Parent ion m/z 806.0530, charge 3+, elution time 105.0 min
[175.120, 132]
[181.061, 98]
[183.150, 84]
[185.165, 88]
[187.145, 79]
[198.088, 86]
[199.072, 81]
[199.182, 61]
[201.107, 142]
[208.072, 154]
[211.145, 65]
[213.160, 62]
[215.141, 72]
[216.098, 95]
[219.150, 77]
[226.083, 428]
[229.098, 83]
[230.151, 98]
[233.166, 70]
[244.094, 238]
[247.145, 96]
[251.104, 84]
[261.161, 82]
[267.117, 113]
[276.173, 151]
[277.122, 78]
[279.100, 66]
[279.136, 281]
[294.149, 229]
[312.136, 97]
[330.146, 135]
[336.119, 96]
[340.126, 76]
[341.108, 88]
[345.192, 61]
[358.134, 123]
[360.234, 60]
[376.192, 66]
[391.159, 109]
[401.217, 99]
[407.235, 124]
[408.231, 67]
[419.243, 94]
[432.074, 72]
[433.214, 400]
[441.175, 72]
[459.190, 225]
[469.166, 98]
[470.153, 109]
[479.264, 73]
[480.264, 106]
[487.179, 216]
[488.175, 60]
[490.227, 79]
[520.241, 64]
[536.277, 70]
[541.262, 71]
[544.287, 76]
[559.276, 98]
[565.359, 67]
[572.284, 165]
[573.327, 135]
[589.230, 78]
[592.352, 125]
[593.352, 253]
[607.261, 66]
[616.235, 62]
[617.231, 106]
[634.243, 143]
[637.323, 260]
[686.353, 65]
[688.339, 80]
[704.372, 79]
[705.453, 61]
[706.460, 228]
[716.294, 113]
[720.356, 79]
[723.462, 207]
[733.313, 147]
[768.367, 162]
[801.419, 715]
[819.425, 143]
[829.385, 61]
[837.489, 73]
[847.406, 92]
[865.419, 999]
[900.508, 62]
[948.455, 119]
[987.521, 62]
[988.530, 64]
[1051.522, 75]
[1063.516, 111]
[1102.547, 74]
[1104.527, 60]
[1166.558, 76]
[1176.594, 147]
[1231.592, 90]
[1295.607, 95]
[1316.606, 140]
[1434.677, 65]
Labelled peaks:
294.149  y2 +M(+15.99)K
407.235  y3 +I
536.277  y4 +E
637.323  y5 +T
768.367  y6 +M
865.419  y7 +P
433.214  y7²⁺
1051.522  y9 +SV
1166.558  y10 +D
244.094  b2 +(+42.01)-NS
358.134  b3 +N
487.179  b4 +E
634.243  b5 +F
733.313  b6 +V
230.151  y2-CH4SO
277.122  y2-NH3
573.327  y5-CH4SO
704.372  y6-CH4SO
801.419  y7-CH4SO
847.406  y7-H2O
401.217  y7-CH4SO²⁺
987.521  y9-CH4SO
1102.547  y10-CH4SO
1231.592  y11-CH4SO
226.083  b2-H2O
340.126  b3-H2O
341.108  b3-NH3
469.166  b4-H2O
470.153  b4-NH3
616.235  b5-H2O
716.294  b6-NH3
829.385  b7-NH3
216.098  a2
330.146  a3
459.190  internal-PMTE
520.241  internal-FKED
988.530  y9-CH4SO isotope
Assignment: (+42.01)-NSNEFVIFKEDSVPMTEIM(+15.99)K
Match confidence: 85%
Precursor error: +1.4 ppm
Backbone bonds with an ion: 13 of 19
Precursor neutral mass: 2415.137 Da

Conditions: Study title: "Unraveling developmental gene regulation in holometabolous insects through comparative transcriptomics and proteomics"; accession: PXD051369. organism=Bombyx mori. Experimental condition: material: whole animal; time: pupa, day 3 post-pupation; stage: pupa. Digestion protease: trypsin. The spectra come from Orbitrap Exploris 480, and fragmentation was by HCD.